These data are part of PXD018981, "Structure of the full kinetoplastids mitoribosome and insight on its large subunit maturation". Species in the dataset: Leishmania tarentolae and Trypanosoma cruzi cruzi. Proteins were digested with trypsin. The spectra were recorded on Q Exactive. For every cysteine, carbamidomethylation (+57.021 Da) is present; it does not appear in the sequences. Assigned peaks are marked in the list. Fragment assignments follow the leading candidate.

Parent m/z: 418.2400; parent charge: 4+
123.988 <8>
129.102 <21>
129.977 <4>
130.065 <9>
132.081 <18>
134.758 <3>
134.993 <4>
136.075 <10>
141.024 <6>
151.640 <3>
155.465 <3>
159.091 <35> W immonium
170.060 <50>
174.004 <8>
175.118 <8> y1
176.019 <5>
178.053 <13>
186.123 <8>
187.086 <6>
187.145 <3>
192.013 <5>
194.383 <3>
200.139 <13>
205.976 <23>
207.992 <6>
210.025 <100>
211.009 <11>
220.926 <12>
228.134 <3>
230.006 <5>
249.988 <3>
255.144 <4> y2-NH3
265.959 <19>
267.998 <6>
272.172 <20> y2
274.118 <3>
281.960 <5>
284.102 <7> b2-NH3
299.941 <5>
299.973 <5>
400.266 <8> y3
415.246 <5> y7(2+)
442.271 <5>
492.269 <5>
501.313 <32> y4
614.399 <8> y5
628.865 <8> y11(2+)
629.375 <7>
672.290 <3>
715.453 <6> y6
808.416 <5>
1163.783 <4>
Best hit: WNIGKELNTLTKPR
Confidence: 99%
Next best: nothing close
Mods: none
Monoisotopic mass: 1668.9311 Da
Mass error: -0.1 ppm
Matched intensity: 25%
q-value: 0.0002
Neutral mass: 1668.931 Da